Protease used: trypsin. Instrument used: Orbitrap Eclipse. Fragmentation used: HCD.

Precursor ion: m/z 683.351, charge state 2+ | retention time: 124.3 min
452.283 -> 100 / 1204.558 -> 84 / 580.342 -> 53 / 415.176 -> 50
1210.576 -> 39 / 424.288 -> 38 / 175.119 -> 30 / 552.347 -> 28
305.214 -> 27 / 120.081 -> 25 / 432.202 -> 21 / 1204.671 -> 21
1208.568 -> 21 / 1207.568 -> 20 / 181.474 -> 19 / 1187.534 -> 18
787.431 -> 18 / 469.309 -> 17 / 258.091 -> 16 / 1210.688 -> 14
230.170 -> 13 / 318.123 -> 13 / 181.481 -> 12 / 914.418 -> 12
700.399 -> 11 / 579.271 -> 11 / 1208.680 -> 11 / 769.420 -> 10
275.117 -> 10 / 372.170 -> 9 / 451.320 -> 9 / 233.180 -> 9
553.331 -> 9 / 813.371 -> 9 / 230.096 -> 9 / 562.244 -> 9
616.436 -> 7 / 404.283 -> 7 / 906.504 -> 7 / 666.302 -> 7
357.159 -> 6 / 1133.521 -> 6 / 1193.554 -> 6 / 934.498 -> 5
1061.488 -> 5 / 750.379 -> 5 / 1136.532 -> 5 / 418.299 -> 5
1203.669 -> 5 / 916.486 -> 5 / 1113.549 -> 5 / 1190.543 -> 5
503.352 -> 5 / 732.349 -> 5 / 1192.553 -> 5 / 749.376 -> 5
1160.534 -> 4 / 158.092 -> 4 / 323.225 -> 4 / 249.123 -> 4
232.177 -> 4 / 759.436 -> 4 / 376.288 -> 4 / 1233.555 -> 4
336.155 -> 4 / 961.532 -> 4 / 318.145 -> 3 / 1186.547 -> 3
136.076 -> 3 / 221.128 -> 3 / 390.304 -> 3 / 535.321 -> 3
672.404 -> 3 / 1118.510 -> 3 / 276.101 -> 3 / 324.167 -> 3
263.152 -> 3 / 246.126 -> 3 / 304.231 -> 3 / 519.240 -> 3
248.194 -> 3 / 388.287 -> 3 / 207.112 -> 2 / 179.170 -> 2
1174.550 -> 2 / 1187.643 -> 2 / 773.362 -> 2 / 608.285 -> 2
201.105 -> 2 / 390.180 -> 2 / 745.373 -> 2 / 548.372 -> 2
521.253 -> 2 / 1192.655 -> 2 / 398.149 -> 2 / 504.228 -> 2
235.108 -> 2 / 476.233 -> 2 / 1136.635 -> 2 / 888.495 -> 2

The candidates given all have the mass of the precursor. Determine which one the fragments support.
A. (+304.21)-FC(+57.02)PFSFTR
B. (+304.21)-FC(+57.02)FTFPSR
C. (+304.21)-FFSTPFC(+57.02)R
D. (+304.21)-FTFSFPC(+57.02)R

Selected: D, (+304.21)-FTFSFPC(+57.02)R.

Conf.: 99%
Fragment matches: imm F (120.081), y1-NH3 (158.092), y1 (175.119), whole tag (305.214), y2-NH3 (318.123), internal-TFS-H2O (318.145), internal-TFS (336.155), y3-NH3 (415.176), a1 (424.288), y3 (432.202), b1 (452.283), b2-H2O (535.321), b2 (553.331), y4-NH3 (562.244), y4 (579.271), y5 (666.302), a3 (672.404), b3 (700.399), a4 (759.436), b4-H2O (769.420), b4 (787.431), y6 (813.371), a5 (906.504), y7 (914.418), b5-H2O (916.486), b5 (934.498)